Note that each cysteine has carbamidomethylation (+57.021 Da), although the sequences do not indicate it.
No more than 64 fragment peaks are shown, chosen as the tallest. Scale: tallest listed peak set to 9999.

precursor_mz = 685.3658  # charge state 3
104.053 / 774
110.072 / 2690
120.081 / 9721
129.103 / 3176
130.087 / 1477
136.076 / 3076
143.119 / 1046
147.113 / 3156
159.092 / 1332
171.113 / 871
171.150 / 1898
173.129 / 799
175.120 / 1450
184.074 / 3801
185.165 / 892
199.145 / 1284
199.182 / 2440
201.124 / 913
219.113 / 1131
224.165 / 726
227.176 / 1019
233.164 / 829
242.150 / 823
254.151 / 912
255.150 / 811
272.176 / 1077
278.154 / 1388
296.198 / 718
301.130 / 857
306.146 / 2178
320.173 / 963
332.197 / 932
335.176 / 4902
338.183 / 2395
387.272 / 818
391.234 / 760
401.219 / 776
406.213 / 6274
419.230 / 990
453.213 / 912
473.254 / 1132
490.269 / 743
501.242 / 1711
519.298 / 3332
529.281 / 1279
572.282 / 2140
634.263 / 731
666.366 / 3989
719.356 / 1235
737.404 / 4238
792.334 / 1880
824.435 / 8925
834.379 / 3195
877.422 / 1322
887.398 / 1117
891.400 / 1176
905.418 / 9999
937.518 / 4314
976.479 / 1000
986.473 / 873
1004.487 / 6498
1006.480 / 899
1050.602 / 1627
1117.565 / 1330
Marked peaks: M immonium 104.053; H immonium 110.072; F immonium 120.081; y1-H2O 129.103; y1-NH3 130.087; Y immonium 136.076; int. AV-CO 143.119; y1 147.113; int. AV 171.113; a2 173.129; int. LL-CO 199.182; b2 201.124; int. AF 219.113; int. LL 227.176; int. LAG 242.150; y2 278.154; int. HY 301.130; int. SAF 306.146; b3-H2O 320.173; int. AFL 332.197; y3 335.176; b3 338.183; y4 406.213; int. LSAF 419.230; b8^2 453.213; a4 473.254; b4 501.242; y5 519.298; b5 572.282; y6 666.366; b6 719.356; y7 737.404; y8 824.435; b7 834.379; a8 877.422; b8 905.418; y9 937.518; b9-H2O 986.473; b9 1004.487; y10 1050.602; b10 1117.565
Best match: LSHYAFDAVLLSAFLAGMK, very strong
Mods: none
Molecular formula: C97H148N22O25S
Share of listed intensity explained: 80%
Backbone bonds with an ion: 17 of 18
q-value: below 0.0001
Protein's organism: Neurospora crassa
Precursor neutral mass: 2053.076 Da
Order not shown by the fragments: L1-S2

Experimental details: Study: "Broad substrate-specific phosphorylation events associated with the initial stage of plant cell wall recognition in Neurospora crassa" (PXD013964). Origin (species): Neurospora crassa. Sample conditions: strain: FGSC 2489; genotype: wild type; medium: Vogel's salts, pre-grown on 2% sucrose; treatment: D-xylose; dose: 2 mM; time: 2 minute. enzyme=trypsin. Analysis was carried out on Q Exactive.